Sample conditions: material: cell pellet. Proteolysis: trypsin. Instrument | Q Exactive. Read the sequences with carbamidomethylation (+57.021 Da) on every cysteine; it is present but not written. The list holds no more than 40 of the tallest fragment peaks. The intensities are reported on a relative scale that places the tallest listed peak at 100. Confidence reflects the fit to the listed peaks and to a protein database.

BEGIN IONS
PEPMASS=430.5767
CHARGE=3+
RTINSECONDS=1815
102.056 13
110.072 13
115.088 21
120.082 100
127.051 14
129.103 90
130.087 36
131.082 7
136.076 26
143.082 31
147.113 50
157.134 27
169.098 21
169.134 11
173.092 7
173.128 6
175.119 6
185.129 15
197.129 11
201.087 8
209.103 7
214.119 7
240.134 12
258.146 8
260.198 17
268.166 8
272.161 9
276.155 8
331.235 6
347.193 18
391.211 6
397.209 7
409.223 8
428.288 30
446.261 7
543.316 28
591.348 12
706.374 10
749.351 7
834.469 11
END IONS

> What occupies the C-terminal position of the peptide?
K = lysine.

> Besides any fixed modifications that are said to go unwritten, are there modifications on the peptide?
No, there is none to report.

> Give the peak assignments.
147.113 (y1 +K); 260.198 (y2 +L); 331.235 (y3 +A); 428.288 (y4 +P); 591.348 (y5 +Y); 706.374 (y6 +D); 834.469 (y7 +K); 185.129 (b2 +IA); 129.103 (y1-H2O); 130.087 (y1-NH3); 409.223 (y7-NH3++); 157.134 (a2); 214.119 (AAA internal); 102.056 (Imm-E); 136.076 (Imm-Y)

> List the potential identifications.
IAAAEKDYPALK
Chance of being right: 0.99
Could also be: none found